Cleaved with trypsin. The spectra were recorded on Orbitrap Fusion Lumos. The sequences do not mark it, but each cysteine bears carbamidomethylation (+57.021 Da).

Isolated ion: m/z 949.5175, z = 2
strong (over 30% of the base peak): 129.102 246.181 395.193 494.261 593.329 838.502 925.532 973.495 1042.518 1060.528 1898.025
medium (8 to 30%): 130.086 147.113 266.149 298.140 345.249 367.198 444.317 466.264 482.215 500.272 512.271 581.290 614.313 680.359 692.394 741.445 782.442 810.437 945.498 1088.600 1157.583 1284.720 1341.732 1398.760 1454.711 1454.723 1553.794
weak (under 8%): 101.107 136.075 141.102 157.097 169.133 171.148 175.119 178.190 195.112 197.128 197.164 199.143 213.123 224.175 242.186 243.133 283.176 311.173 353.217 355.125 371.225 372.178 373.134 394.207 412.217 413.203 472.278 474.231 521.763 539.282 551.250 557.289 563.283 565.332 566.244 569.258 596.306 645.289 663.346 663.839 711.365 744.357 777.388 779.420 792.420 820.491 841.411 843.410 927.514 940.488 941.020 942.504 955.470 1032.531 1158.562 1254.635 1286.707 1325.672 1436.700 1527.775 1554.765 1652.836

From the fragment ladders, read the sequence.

The uncharged mass of the precursor at m/z 949.5175 (2+) is 1897.020 Da.

y series | from C-terminus | start H2O + H+ (19.018):
y1 147.113: +128.095 = K
y2 246.181: +99.068 = V
y3 345.249: +99.068 = V
y4 444.317: +99.068 = V
y(n) 741.445: +297.128 = an unread stretch
y(n) 838.502: +97.057 = P
y(n) 925.532: +87.030 = S
y(n) 1088.600: +163.068 = Y
y(n) 1284.720: +196.120 = a gap consistent with P + V
y(n) 1341.732: +57.012 = G
y(n) 1398.760: +57.028 = G
Taking the last y ion from MH+ leaves 499.27 = an unread stretch

From the N-terminus, the b series, with one proton (1.007) as its origin:
b2 242.186: +241.179 = a gap consistent with K + L/I
b3 371.225: +129.039 = E
b4 500.272: +129.047 = E
b5 557.289: +57.017 = G
b6 614.313: +57.024 = G
b7 711.365: +97.052 = P
b8 810.437: +99.072 = V
b9 973.495: +163.058 = Y
b10 1060.528: +87.033 = S
b11 1157.583: +97.055 = P
b12 1254.635: +97.052 = P
b13 1325.672: +71.037 = A
b14 1454.711: +129.039 = E
b15 1553.794: +99.083 = V
The gap from the last b ion to the whole peptide (MH+, less water) is 326.22, which corresponds to an unread stretch

Result: <241.179>EEGGPVYSPPAEVVVK, incomplete where a mass is shown.

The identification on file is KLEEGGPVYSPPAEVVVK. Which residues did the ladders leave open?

KL weighs 241.179, for the gap of 241.179.
Peptide mass: 1897.020 Da (calculated).

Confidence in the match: 99%
Fragment ions: 838.50 = y8, 1060.53 = b10, 395.19 = internal PPAE, 1898.03 = prec, 494.26 = internal PPAEV, 973.50 = b9, 593.33 = internal PPAEVV, 925.53 = y9, 1042.52 = b10-H2O, 129.10 = y1-H2O, 246.18 = y2, 147.11 = y1, 810.44 = b8, 1088.60 = y10, 1454.71 = b14, 345.25 = y3, 1284.72 = y12, 266.15 = internal PPA, 444.32 = y4, 1157.58 = b11, 614.31 = b6, 741.45 = y7, 1398.76 = y14, 782.44 = a8, 130.09 = y1-NH3, 945.50 = a9, 1341.73 = y13, 500.27 = b4, 298.14 = internal PAE, 1553.79 = b15, 596.31 = b6-H2O, 1254.64 = b12, 169.13 = internal PV-CO, 1325.67 = b13, 371.23 = b3, 1436.70 = b14-H2O, 777.39 = b15²⁺, 195.11 = internal PP, 1032.53 = a10, 242.19 = b2, 353.22 = b3-H2O, 199.14 = internal VV, 171.15 = internal VV-CO, 792.42 = b8-H2O, 521.76 = b10-H2O²⁺, 820.49 = y8-H2O, 311.17 = internal GGPV, 472.28 = a4, 711.37 = b7, 197.13 = internal PV, 663.35 = b13²⁺, 557.29 = b5, 224.18 = b2-H2O, 101.11 = a1, 136.08 = imm. Y, 373.13 = internal EEGG, 539.28 = b5-H2O, 243.13 = internal LE, 1652.84 = b16, 372.18 = internal LEE